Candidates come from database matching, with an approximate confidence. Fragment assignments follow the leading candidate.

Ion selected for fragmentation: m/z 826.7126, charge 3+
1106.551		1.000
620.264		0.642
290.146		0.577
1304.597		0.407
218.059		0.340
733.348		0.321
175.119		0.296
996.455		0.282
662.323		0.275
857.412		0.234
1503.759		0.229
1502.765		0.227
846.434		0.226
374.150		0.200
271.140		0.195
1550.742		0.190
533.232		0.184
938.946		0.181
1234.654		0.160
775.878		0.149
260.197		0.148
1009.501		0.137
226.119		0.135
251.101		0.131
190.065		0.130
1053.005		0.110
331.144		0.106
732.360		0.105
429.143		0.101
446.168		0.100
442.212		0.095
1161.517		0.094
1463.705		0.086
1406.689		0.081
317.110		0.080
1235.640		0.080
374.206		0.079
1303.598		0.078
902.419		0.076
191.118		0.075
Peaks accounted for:
175.119 → y_1 +R
290.146 → y_2 +D
533.232 → y_5 +GAD
620.264 → y_6 +S
733.348 → y_7 +I
846.434 → y_8 +L
1009.501 → y_9 +Y
1106.551 → y_10 +P
1234.654 → y_11 +K
1406.689 → y_13 +GD
1463.705 → y_14 +G
732.360 → y_14(2+)
1550.742 → y_15 +S
775.878 → y_15(2+)
857.412 → y_16(2+) +Y
938.946 → y_17(2+) +Y
996.455 → y_18(2+) +D
1053.005 → y_19(2+) +I
374.150 → b_3 +VNC[Carbamidomethyl]
251.101 → internal YS
317.110 → internal SGGD
374.206 → internal PYL
Candidates, best first:
* VNC[Carbamidomethyl]IDYYSGGDKPYLISGADDR (0.99)
PTMs: carbamidomethylation on C3 | Molecular formula: C107H160N28O38S | Calculated mass: 2477.1169 Da | Mass error: -0.4 ppm | Matched intensity: 65% | Bonds covered: 16 of 21 | Protein match: Coatomer subunit beta' (COPB2, P35606) | Taxon: Homo sapiens | Observed mass: 2477.116 Da | Order taken from the database: V1-C3, G10-D11, G18-D20

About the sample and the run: Taxonomy: Homo sapiens. The sample: material: colon mucosa biopsy; clinical group: rheumatoid arthritis, gastrointestinal healthy; method: label-free LC-MS/MS, Q Exactive Plus, positive DDA. Fragmentation: HCD.